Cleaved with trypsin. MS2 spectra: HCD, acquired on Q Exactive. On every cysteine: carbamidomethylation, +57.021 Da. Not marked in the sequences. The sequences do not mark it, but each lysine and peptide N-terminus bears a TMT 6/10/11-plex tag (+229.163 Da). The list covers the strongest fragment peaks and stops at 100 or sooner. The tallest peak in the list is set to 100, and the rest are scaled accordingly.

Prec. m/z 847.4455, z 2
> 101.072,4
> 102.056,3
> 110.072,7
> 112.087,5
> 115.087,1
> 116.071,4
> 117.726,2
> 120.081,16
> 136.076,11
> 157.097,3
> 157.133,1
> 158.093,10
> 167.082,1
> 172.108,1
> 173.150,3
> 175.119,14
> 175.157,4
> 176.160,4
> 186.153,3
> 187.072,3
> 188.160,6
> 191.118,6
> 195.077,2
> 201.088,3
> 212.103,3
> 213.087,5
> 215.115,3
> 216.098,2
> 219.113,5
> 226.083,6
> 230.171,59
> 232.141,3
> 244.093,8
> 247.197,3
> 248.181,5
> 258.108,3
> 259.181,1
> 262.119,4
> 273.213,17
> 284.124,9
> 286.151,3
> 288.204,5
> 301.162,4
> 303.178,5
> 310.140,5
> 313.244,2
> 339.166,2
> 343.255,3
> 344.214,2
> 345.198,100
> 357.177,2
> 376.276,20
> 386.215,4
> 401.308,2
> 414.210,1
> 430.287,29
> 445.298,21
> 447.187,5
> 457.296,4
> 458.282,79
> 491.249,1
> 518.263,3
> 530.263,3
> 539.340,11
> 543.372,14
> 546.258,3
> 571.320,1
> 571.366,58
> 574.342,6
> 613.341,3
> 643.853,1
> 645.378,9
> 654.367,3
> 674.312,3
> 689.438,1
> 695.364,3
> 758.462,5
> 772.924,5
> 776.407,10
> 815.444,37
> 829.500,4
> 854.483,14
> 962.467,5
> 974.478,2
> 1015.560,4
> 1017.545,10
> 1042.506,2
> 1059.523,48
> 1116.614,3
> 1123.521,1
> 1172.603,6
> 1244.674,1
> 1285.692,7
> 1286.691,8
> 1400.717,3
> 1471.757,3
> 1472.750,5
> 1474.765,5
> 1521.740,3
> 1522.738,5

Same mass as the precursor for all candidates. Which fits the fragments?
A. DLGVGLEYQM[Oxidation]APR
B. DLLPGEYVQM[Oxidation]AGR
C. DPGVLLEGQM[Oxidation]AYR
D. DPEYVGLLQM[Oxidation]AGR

The answer is B, DLLPGEYVQM[Oxidation]AGR.

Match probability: 99%
Matched peaks: 101.07 -> imm. Q | 102.06 -> imm. E | 112.09 -> imm. R-NH3 | 136.08 -> imm. Y | 158.09 -> y1-NH3 | 175.12 -> y1 | 187.07 -> internal GE | 215.12 -> y2-NH3 | 230.17 -> tag ion | 232.14 -> y2 | 284.12 -> internal PGE | 286.15 -> y3-NH3 | 303.18 -> y3 | 345.20 -> b1 | 386.22 -> y4-CH4SO | 430.29 -> a2 | 447.19 -> internal PGEY | 458.28 -> b2 | 543.37 -> a3 | 546.26 -> internal PGEYV | 571.37 -> b3 | 613.34 -> y6-CH4SO | 674.31 -> internal PGEYVQ | 776.41 -> y7-CH4SO | 815.44 -> precursor-CH4SO^2+ | 854.48 -> b6 | 962.47 -> y9-CH4SO | 1017.55 -> b7 | 1059.52 -> y10-CH4SO | 1116.61 -> b8 | 1123.52 -> y10 | 1172.60 -> y11-CH4SO | 1244.67 -> b9 | 1285.69 -> y12-CH4SO | 1286.69 -> y12-CH4SO isotope